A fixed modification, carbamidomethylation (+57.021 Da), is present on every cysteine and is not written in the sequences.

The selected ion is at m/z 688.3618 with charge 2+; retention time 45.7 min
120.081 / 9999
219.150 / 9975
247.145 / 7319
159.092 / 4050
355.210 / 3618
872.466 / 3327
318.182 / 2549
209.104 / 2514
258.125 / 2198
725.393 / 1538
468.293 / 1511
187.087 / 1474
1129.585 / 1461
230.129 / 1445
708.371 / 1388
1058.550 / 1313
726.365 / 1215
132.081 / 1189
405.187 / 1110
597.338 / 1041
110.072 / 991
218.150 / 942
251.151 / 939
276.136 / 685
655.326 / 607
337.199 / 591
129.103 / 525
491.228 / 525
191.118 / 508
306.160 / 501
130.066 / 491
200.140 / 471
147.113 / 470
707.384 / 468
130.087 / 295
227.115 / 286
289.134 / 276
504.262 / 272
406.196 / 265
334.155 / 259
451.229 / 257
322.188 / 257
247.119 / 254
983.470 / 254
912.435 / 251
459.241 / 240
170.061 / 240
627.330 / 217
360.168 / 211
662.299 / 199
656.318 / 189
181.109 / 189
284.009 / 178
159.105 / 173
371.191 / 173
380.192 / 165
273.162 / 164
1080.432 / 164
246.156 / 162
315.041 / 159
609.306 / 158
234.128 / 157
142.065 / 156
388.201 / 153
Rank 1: VFAWFQEIHAK
Reliability: confident, 99%
Measured neutral mass: 1374.709 Da
Marked peaks: 147.113 = y1; 218.150 = y2; 355.210 = y3; 468.293 = y4; 597.338 = y5; 725.393 = y6; 872.466 = y7; 1058.550 = y8; 1129.585 = y9; 247.145 = b2; 318.182 = b3; 504.262 = b4; 129.103 = y1-H2O; 130.087 = y1-NH3; 200.140 = y2-H2O; 337.199 = y3-H2O; 707.384 = y6-H2O; 708.371 = y6-NH3; 219.150 = a2; 181.109 = internal HA-CO; 209.104 = internal HA; 230.129 = internal AW-CO; 251.151 = internal IH; 258.125 = internal AW; 276.136 = internal FQ; 306.160 = internal WF-CO; 322.188 = internal IHA; 334.155 = internal WF; 371.191 = internal QEI; 380.192 = internal EIH; 451.229 = internal EIHA; 110.072 = immonium H; 120.081 = immonium F; 159.092 = immonium W

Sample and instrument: The sample comes from Homo sapiens. Ion dissociation was performed by HCD.